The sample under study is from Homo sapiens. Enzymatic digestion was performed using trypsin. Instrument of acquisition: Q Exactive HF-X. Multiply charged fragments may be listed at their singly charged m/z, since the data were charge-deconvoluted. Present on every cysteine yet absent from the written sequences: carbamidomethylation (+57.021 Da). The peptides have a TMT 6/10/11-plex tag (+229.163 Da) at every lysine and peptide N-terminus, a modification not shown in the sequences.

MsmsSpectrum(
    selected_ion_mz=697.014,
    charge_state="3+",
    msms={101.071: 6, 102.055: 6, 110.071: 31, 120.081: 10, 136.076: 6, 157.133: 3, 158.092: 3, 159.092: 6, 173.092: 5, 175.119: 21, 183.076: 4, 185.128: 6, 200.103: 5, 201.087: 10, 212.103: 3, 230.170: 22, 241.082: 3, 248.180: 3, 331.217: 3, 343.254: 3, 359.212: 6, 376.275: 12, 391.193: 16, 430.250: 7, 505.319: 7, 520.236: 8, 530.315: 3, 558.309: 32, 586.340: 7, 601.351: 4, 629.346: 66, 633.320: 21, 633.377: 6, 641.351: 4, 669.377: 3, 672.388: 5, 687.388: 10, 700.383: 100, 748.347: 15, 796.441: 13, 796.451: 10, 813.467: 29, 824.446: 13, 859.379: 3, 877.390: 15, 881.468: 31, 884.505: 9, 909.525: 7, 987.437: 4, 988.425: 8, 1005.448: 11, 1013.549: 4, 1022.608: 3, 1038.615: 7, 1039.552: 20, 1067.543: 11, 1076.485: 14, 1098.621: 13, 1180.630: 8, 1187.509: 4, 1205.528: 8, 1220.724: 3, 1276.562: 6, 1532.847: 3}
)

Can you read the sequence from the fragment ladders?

From precursor m/z 697.014 and charge 3+, the neutral mass comes to 2088.020 Da.

y series, C-terminal end first, starting from the mass of water plus a proton (19.018):
y1 175.119: +156.101 = R
y3 391.193: +216.074 = maybe D + T, or E + S; order not shown
y4 520.236: +129.043 = E
y5 633.320: +113.084 = L/I
y6 748.347: +115.027 = D
y7 877.390: +129.043 = E
y8 1005.448: +128.058 = Q
y9 1076.485: +71.037 = A
y10 1205.528: +129.043 = E
y11 1276.562: +71.034 = A
Delta mass, final y ion to intact peptide (MH+): 812.47 = an open gap

b ions in order from the N-terminus, measured from a proton (1.007):
b1 359.212: +358.205 = E with the terminal +229.16
b2 430.250: +71.038 = A
b3 558.309: +128.059 = Q
b4 629.346: +71.037 = A
b5 700.383: +71.037 = A
b6 813.467: +113.084 = L/I
b7 884.505: +71.038 = A
b8 1013.549: +129.044 = E

The steps fix EAQAALAEAQEDLE<gap 216.074>R, where a mass stands for residues that they leave open. Each L may be isoleucine.

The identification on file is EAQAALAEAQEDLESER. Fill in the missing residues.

216.074: SE, 216.075 by calculation
Peptide mass: 2088.017 Da (calculated).

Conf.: 99%
Labelled peaks:
imm Q 101.071
imm E 102.055
AL-CO internal 157.133
y1-NH3 158.092
AE-CO internal 173.092
y1 175.119
AE-H2O internal 183.076
AL internal 185.128
AQ internal 200.103
AE internal 201.087
whole tag 230.170
a1 331.217
b1 359.212
y3 391.193
b2 430.250
y4 520.236
a3 530.315
b3 558.309
a4 601.351
b4 629.346
y5 633.320
a5 672.388
b5 700.383
y6 748.347
b6-NH3 796.441
b6 813.467
y7-H2O 859.379
y7 877.390
b7 884.505
y8-H2O 987.437
y8-NH3 988.425
y8 1005.448
b8 1013.549
y9 1076.485
y10-H2O 1187.509
y10 1205.528
y11 1276.562